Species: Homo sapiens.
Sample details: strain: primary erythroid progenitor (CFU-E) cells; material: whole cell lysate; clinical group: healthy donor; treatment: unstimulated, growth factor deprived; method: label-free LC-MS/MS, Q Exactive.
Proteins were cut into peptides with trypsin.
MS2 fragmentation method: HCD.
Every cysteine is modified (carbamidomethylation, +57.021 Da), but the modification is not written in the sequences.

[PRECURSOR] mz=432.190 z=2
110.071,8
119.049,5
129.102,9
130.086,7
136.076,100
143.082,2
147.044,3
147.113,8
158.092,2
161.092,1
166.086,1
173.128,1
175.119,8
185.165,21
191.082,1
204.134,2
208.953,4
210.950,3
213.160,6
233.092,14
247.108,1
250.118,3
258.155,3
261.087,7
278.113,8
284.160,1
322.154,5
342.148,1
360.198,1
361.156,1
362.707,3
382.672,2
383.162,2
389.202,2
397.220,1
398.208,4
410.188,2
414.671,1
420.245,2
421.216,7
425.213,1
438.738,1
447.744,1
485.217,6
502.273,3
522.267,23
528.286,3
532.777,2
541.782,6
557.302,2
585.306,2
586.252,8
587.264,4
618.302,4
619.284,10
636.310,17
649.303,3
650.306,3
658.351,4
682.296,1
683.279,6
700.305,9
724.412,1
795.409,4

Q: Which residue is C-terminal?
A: Arginine, symbol R.

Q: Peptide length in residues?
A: Its length is 6 residues.

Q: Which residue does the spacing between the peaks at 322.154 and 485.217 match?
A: The gap amounts to 163.063; the matching residue is tyrosine (Y) at residue mass 163.063.

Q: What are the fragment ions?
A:
175.12 → y1
322.15 → y2
485.22 → y3
700.31 → y5
278.11 → b2
158.09 → y1-NH3
258.16 → y2-CH4SO
421.22 → y3-CH4SO
522.27 → y4-CH4SO
636.31 → y5-CH4SO
682.30 → y5-H2O
683.28 → y5-NH3
261.09 → b2-NH3
250.12 → a2
136.08 → Y immonium

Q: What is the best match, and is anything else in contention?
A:
  YNTYM(ox)R: near certain, 99%

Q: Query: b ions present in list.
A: b2.

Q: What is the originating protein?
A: Eukaryotic translation initiation factor 3 subunit H (EIF3H, O15372), residues 260 to 265.

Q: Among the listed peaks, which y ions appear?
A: y1, y2, y3 and y5.

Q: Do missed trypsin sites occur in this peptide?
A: No missed sites.